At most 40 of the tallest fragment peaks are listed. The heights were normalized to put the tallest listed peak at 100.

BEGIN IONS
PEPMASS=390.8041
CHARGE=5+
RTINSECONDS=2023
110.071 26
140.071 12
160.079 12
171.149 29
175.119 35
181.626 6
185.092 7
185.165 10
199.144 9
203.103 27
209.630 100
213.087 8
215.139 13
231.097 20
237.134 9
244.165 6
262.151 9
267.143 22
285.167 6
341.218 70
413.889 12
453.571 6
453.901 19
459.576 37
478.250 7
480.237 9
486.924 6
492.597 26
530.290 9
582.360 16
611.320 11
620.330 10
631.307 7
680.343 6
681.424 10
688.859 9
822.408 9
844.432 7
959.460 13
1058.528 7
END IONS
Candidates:
- MTEIVHQRPPIDDSRR (0.99)
PTMs: none; Calculated mass: 1948.9901 Da; Precursor error: -3.1 ppm; Matched intensity: 57%; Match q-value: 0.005; Measured neutral mass: 1948.984 Da
Matched peaks: immonium H = 110.071 | y1 = 175.119 | internal TE-CO = 203.103 | y3^2+ = 209.630 | internal TE-H2O = 213.087 | internal TE = 231.097 | internal VH = 237.134 | y4^2+ = 267.143 | internal QR = 285.167 | y10^3+ = 413.889 | y11^3+ = 459.576 | y8^2+ = 478.250 | y12^3+ = 492.597 | y13^3+ = 530.290 | y10-H2O^2+ = 611.320 | y10^2+ = 620.330 | y11-NH3^2+ = 680.343 | y11^2+ = 688.859

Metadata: Biological source: Arabidopsis thaliana. Sample conditions: genotype: DCS3 overexpression (HA tag); treatment: immunoprecipitation bait DCS3 (HA tag). Digestion was done with trypsin. The spectra come from Orbitrap Fusion, and fragmentation was by HCD.